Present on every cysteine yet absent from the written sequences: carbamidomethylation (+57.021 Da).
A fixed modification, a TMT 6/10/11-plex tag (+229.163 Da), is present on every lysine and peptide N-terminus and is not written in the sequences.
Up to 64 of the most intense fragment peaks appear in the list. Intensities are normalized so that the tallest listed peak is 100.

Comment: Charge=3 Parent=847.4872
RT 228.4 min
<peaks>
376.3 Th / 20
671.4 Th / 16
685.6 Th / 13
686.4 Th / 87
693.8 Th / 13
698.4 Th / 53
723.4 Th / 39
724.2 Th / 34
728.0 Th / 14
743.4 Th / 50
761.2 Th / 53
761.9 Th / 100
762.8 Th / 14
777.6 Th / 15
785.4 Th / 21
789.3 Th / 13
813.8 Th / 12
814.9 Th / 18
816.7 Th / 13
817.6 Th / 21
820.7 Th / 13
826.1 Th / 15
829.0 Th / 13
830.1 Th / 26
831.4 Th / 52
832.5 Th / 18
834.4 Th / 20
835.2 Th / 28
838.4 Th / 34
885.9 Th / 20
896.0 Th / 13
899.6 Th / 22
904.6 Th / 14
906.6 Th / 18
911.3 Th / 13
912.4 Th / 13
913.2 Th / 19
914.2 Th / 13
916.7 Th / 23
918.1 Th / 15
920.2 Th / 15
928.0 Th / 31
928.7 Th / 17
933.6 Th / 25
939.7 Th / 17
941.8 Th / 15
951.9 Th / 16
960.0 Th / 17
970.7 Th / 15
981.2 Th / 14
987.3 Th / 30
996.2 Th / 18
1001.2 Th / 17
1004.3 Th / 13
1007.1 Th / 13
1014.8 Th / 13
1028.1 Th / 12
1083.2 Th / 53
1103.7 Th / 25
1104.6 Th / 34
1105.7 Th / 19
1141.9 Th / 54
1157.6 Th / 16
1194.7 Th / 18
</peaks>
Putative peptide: LNLQPSQAIFLDDLGPNVK - high
PTMs: only the fixed ones; Molecular formula: C110[13C]8H192N26[15N]2O33; Calculated monoisotopic mass: 2539.4416 Da; Precursor error: -0.7 ppm; Matched intensity: 29%; Bonds covered: 9 of 18; Neutral mass: 2539.440 Da; Order not fixed by the main ion series: L1-Q4, P5-S6, Q7-I9, D13-L14, P16-V18
Assigned peaks:
<peaks>
376.3 Th / 20 (y1)
671.4 Th / 16 (b10²⁺)
685.6 Th / 13 (?)
686.4 Th / 87 (y4)
693.8 Th / 13 (?)
698.4 Th / 53 (b4)
723.4 Th / 39 (?)
724.2 Th / 34 (?)
728.0 Th / 14 (b11²⁺)
743.4 Th / 50 (y5)
761.2 Th / 53 (?)
761.9 Th / 100 (?)
762.8 Th / 14 (?)
777.6 Th / 15 (?)
785.4 Th / 21 (b12²⁺)
789.3 Th / 13 (?)
813.8 Th / 12 (?)
814.9 Th / 18 (?)
816.7 Th / 13 (?)
817.6 Th / 21 (?)
820.7 Th / 13 (?)
826.1 Th / 15 (?)
829.0 Th / 13 (?)
830.1 Th / 26 (y13²⁺)
831.4 Th / 52 (?)
832.5 Th / 18 (?)
834.4 Th / 20 (?)
835.2 Th / 28 (?)
838.4 Th / 34 (y6-H2O)
885.9 Th / 20 (?)
896.0 Th / 13 (?)
899.6 Th / 22 (b14²⁺)
904.6 Th / 14 (?)
906.6 Th / 18 (?)
911.3 Th / 13 (?)
912.4 Th / 13 (?)
913.2 Th / 19 (?)
914.2 Th / 13 (?)
916.7 Th / 23 (?)
918.1 Th / 15 (?)
920.2 Th / 15 (?)
928.0 Th / 31 (b15²⁺)
928.7 Th / 17 (?)
933.6 Th / 25 (?)
939.7 Th / 17 (?)
941.8 Th / 15 (?)
951.9 Th / 16 (?)
960.0 Th / 17 (?)
970.7 Th / 15 (?)
981.2 Th / 14 (?)
987.3 Th / 30 (?)
996.2 Th / 18 (?)
1001.2 Th / 17 (?)
1004.3 Th / 13 (?)
1007.1 Th / 13 (?)
1014.8 Th / 13 (?)
1028.1 Th / 12 (?)
1083.2 Th / 53 (b18²⁺)
1103.7 Th / 25 (?)
1104.6 Th / 34 (?)
1105.7 Th / 19 (?)
1141.9 Th / 54 (?)
1157.6 Th / 16 (?)
1194.7 Th / 18 (b9)
</peaks>

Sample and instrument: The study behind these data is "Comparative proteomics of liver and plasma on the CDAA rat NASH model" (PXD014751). Sample organism: Rattus norvegicus. The sample: strain: Han Wistar (RjHan:WI); time: 12 weeks on diet; diet: CDAA and CSAA animals mixed in one TMT plex. Proteins were cut into peptides with trypsin. Fragmentation by CID; spectra measured on Orbitrap Fusion Lumos. The fragment scans are low resolution (about ±0.5 m/z).